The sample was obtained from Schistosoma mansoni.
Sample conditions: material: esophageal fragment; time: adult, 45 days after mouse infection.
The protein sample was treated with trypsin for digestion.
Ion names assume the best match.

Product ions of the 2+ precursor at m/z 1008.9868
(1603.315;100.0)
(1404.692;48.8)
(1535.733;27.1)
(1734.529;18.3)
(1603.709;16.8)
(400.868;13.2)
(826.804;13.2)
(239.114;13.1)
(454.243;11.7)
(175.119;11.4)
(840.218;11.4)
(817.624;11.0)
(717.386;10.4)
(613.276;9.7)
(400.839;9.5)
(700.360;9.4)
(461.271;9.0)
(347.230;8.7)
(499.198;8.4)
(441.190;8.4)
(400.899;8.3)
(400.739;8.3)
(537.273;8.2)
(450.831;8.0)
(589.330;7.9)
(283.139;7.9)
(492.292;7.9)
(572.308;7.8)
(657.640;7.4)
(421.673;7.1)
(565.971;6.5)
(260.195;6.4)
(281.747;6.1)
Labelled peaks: 260.195 (y2+) | 347.230 (y3+) | 461.271 (y4+) | 589.330 (y5+) | 717.386 (y6+) | 1404.692 (y12+) | 1535.733 (y13+) | 613.276 (b5+) | 572.308 (y5-NH3+) | 700.360 (y6-NH3+) | 499.198 (int. THME)
Match: DKTHMETSEQLQQNSLK
ID confidence: very likely
Close rivals: none close
Modifications: none; Monoisotopic mass: 2015.9582 Da; Precursor error: +0.4 ppm; Intensity explained: 33%; Backbone bonds with an ion: 7 of 16; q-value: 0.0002; Order taken from the database: D1-H4, E6-L11, L16-K17